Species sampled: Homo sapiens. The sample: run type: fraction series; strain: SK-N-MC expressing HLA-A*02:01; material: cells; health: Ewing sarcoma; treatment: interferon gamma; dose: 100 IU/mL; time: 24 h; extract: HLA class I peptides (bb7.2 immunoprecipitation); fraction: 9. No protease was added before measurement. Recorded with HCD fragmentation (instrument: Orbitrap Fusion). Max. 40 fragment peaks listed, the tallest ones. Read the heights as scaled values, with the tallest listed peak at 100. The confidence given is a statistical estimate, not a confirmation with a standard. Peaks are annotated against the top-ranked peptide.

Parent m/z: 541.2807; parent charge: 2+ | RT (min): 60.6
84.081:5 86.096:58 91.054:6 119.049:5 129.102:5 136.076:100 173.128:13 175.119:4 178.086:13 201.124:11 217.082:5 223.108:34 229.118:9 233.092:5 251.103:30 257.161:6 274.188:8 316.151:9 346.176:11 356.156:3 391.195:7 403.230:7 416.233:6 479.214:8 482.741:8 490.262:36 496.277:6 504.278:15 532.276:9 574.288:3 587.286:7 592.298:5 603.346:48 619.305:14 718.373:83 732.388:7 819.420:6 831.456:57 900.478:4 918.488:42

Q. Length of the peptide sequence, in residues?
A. 9 residues long.

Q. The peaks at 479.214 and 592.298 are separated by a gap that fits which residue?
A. A residue mass of 113.084, that of leucine or isoleucine (L/I), matches the observed gap of 113.084.

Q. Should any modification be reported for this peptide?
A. No, none to report.

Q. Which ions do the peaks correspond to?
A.
274.19 → y2 +RV
403.23 → y3 +E
490.26 → y4 +S
603.35 → y5 +L
718.37 → y6 +D
831.46 → y7 +I
416.23 → y7 2+
918.49 → y8 +S
251.10 → b2 +YS
479.21 → b4 +ID
592.30 → b5 +L
482.74 → b8 2+ +SER
257.16 → y2-NH3
900.48 → y8-H2O
233.09 → b2-H2O
346.18 → b3-H2O
574.29 → b5-H2O
223.11 → a2
532.28 → precursor-H2O 2+
173.13 → internal SI-CO
201.12 → internal SI
217.08 → internal SE
229.12 → internal ID
316.15 → internal SID
86.10 → imm L/I
136.08 → imm Y

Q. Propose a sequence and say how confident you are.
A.
* YSIDLSERV (prob. 0.99)

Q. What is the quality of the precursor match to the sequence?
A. The calculated m/z equals 541.2798; accordingly, the error equals +1.6 ppm.